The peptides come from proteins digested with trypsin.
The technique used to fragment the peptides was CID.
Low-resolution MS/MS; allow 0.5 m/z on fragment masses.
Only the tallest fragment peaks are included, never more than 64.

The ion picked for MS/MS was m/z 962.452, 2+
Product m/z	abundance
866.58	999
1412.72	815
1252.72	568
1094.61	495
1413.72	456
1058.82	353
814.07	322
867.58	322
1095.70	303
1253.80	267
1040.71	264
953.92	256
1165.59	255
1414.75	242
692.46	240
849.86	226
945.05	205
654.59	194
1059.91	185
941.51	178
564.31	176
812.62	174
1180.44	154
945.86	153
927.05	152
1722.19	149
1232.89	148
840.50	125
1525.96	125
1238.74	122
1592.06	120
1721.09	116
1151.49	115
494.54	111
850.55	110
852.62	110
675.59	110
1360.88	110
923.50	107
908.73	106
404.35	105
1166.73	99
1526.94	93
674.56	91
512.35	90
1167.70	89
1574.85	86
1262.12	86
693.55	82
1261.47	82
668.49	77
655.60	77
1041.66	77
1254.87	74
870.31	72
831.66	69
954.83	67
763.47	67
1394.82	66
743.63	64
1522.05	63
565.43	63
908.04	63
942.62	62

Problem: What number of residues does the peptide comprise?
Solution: It contains 17 residues.

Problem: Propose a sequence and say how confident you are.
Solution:
* LLATLC[Carbamidomethyl]SAEVC[Propionamide]QC[Carbamidomethyl]AEGK (90%)

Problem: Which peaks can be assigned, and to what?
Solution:
404.35: y4
494.54: b5-H2O
512.35: b5
564.31: y5
565.43: y5 13C
654.59: b6-H2O
655.60: b6-H2O 13C
674.56: y6-H2O
692.46: y6
693.55: y6 13C
763.47: y13^2
812.62: b8-H2O
814.07: y14^2
866.58: y7
867.58: y7 13C
941.51: b9-H2O
942.62: b9-H2O 13C
953.92: parent-H2O^2
1040.71: b10-H2O
1041.66: b10-H2O 13C
1058.82: b10
1059.91: b10 13C
1094.61: y9
1095.70: y9 13C
1165.59: y10
1166.73: y10 13C
1232.89: b11
1252.72: y11
1253.80: y11 13C
1360.88: b12
1394.82: y12-H2O
1412.72: y12
1413.72: y12 13C
1525.96: y13
1526.94: y13 13C
1574.85: b14-NH3
1592.06: b14
1721.09: b15
1722.19: b15 13C